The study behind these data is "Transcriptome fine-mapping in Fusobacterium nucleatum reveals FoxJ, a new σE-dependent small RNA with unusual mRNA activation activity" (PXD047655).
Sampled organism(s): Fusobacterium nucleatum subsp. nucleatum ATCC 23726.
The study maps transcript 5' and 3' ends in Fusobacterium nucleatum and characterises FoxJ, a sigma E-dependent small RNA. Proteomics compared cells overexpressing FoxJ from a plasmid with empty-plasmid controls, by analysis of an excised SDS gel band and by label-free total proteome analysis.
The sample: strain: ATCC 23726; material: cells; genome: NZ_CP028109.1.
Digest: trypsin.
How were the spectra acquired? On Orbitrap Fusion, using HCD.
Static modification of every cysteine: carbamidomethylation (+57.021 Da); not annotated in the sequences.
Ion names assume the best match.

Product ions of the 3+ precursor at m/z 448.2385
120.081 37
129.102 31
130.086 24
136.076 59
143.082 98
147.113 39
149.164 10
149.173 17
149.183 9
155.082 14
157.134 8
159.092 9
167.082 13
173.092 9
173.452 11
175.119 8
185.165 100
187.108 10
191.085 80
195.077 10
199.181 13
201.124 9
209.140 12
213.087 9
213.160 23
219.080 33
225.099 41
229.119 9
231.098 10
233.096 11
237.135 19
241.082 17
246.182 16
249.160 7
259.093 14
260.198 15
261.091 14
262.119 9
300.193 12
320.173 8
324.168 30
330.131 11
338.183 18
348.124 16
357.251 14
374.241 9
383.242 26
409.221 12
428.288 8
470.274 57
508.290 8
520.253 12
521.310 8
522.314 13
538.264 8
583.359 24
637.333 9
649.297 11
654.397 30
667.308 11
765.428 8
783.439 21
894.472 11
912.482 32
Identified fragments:
| m/z | ion |
|---|---|
| 147.11 | y1 +K |
| 246.18 | y2 +V |
| 383.24 | y3 +H |
| 470.27 | y4 +S |
| 583.36 | y5 +I |
| 654.40 | y6 +A |
| 783.44 | y7 +E |
| 912.48 | y8 +E |
| 213.16 | b2 +IV |
| 300.19 | b3 +S |
| 129.10 | y1-H2O |
| 130.09 | y1-NH3 |
| 765.43 | y7-H2O |
| 894.47 | y8-H2O |
| 185.17 | a2 |
| 320.17 | internal ISH-H2O |
| 324.17 | internal SHV |
| 330.13 | internal EEA |
| 338.18 | internal ISH |
| 348.12 | internal SME |
| 409.22 | internal AISH |
Likeliest peptide: IVSMEEAISHVK
Estimated confidence: 99%
Modifications: none; Calculated mass: 1341.6962 Da; Share of listed intensity explained: 42%; Observed mass: 1341.694 Da; Order not fixed by the main ion series: I1-V2